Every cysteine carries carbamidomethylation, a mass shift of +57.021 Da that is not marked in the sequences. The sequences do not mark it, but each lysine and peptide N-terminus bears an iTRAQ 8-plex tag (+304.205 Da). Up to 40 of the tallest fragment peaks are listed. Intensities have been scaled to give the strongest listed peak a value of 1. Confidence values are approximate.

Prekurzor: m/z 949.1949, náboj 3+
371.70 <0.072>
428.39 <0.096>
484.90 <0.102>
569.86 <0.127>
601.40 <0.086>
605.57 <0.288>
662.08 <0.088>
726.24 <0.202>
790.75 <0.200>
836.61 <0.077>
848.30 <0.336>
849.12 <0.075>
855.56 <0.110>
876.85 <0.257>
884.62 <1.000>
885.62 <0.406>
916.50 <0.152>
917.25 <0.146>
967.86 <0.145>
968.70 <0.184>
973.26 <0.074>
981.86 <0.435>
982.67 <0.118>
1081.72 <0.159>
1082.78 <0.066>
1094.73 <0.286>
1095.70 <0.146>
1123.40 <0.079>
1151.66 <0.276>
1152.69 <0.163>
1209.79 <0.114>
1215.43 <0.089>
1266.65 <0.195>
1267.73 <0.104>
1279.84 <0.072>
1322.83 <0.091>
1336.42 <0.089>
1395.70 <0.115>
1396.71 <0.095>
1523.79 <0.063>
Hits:
1. AATHGLILGALQEDGPLPGELAELR [firm, 99%]
Mods: only the fixed ones
Elemental formula: C119[13C]7H209N34[15N]O39
Calculated monoisotopic mass: 2844.5652 Da
Bond coverage: 16 of 24
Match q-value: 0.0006
Observed mass: 2844.563 Da
Annotation:
371.70 <0.072> b5++
428.39 <0.096> b6++
484.90 <0.102> b7++
569.86 <0.127> b9++
601.40 <0.086> y5
605.57 <0.288> b10++
662.08 <0.088> b11++
726.24 <0.202> b12++
790.75 <0.200> b13++
836.61 <0.077> ?
848.30 <0.336> b14++
849.12 <0.075> ?
855.56 <0.110> b6
876.85 <0.257> b15++
884.62 <1.000> y8
885.62 <0.406> y8 13C
916.50 <0.152> b16-H2O++ or b16-NH3++
917.25 <0.146> ?
967.86 <0.145> ?
968.70 <0.184> b7
973.26 <0.074> ?
981.86 <0.435> b17++
982.67 <0.118> ?
1081.72 <0.159> b8
1082.78 <0.066> b8 13C
1094.73 <0.286> y10
1095.70 <0.146> y10 13C
1123.40 <0.079> b20++
1151.66 <0.276> y11
1152.69 <0.163> y11 13C
1209.79 <0.114> b10
1215.43 <0.089> b22++
1266.65 <0.195> y12
1267.73 <0.104> y12 13C
1279.84 <0.072> b23++
1322.83 <0.091> b11
1336.42 <0.089> b24++
1395.70 <0.115> y13
1396.71 <0.095> y13 13C
1523.79 <0.063> y14

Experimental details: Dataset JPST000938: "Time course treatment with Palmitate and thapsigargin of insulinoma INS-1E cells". Species of origin: Rattus rattus. The sample: material: INS-1E insulinoma cells; strain: INS-1E. Peptides were generated by digestion with trypsin. Fragment spectra were generated by CID and measured on LTQ Orbitrap Velos. Fragment tolerance: 0.5 m/z.